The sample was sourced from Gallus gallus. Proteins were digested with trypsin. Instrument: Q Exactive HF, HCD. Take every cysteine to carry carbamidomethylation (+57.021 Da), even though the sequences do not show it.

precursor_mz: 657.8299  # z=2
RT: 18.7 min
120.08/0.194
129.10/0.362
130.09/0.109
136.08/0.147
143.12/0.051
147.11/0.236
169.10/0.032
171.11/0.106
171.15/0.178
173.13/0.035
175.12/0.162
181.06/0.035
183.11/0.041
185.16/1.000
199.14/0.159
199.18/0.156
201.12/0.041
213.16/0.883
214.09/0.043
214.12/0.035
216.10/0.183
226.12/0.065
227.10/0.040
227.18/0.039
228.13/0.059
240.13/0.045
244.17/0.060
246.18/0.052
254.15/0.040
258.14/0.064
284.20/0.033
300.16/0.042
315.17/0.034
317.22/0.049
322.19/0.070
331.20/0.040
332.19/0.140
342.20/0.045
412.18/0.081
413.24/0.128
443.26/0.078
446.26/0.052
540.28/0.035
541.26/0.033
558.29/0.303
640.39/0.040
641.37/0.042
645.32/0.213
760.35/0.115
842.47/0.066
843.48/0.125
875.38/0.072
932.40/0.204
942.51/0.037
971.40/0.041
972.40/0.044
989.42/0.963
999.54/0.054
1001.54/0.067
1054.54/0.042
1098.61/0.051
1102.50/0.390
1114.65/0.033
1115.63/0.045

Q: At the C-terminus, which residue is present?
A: Residue: lysine (K).

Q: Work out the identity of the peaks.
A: 129.10 (y1-H2O), 130.09 (y1-NH3), 143.12 (internal IG-CO), 147.11 (y1), 171.11 (internal IG), 185.16 (a2), 199.18 (internal LI-CO), 213.16 (b2), 227.10 (internal PE), 227.18 (internal LI), 228.13 (internal IGG), 258.14 (y2-NH3), 284.20 (internal LIG), 315.17 (y3-NH3), 332.19 (y3), 412.18 (internal PEGQ), 540.28 (y5-H2O), 541.26 (y5-NH3), 558.29 (y5), 645.32 (y6), 760.35 (y7), 875.38 (y8), 932.40 (y9), 971.40 (y10-H2O), 972.40 (y10-NH3), 989.42 (y10), 1102.50 (y11)

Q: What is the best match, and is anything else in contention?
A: VLIGGDDSPEGQK
Estimated probability: 0.99

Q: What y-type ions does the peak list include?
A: y1, y3, y5, y6, y7, y8, y9, y10 and y11.